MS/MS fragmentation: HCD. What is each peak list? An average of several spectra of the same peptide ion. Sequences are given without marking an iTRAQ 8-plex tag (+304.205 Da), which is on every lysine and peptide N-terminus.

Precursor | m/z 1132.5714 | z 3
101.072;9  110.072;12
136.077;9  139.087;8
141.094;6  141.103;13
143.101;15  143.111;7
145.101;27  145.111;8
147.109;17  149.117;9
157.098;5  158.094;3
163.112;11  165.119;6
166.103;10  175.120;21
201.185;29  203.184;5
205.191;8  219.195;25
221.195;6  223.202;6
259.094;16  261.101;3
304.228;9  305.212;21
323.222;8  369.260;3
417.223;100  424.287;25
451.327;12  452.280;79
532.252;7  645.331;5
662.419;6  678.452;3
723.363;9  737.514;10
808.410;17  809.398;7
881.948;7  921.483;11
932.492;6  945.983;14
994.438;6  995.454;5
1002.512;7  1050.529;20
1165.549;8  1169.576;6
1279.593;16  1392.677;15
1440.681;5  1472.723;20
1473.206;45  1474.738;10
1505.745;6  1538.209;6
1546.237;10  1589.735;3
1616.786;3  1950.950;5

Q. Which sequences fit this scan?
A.
* FPLHEMRDDVAFQIINDELYLDGNAR - 99%

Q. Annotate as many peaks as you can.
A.
- y_4, 417.223
- b_1, 452.280
- y_25 2+ 13C, 1473.206
- a_1, 424.287
- whole tag, 305.212
- y_1, 175.120
- y_9, 1050.529
- y_25 2+, 1472.723
- y_7, 808.410
- y_11, 1279.593
- y_12, 1392.677
- b_13 2+, 945.983
- Imm-H, 110.072
- y_8, 921.483
- Imm-Q, 101.072
- Imm-Y, 136.077
- b_9 2+, 723.363
- y_10, 1165.549
- y_5, 532.252
- b_14 2+, 1002.512
- b_12 2+, 881.948
- y_13, 1505.745
- b_3, 662.419
- y_6, 645.331
- y_14-NH3, 1616.786
- y_1-NH3, 158.094

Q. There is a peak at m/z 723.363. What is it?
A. m/z 723.363 is b_9 2+: the first 9 residues (FPLHEMRDD), charge 2+.

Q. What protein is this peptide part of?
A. Glutamate decarboxylase alpha (gadA, P69908), residues 32 to 57 (not unique: other genes encoding it, 1).